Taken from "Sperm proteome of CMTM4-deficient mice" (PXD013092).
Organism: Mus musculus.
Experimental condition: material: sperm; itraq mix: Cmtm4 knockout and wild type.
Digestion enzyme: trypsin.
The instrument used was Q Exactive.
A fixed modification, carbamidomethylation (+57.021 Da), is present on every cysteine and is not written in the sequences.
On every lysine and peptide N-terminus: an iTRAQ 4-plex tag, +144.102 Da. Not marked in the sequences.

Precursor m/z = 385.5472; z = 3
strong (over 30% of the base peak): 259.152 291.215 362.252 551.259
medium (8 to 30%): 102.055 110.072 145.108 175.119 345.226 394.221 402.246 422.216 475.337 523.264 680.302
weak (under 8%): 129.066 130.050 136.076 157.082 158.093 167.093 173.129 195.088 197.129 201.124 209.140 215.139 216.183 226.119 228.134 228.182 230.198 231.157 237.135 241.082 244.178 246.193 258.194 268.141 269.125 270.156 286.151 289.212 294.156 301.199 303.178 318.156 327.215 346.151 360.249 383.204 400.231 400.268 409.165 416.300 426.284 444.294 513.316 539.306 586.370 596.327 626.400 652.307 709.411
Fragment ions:
y1	291.215
y2	362.252
y3	475.337
b1	259.152
b2	422.216
b3	551.259
b4	680.302
y2-NH3	345.226
y4-H2O	586.370
a1	231.157
a2	394.221
a3	523.264
a4	652.307
immonium E	102.055
immonium Y	136.076
tag ion	145.108
Leading candidate: NYEEIAK
Confidence: firm, 99%
Formula: C46[13C]6H83N11[15N]2O16
Precursor mass error: -2.2 ppm
Bonds covered: 6 of 6
Source protein: Transmembrane emp24 domain-containing protein 10 (Tmed10, Q9D1D4)
Residues: 134-140
Taxon: Mus musculus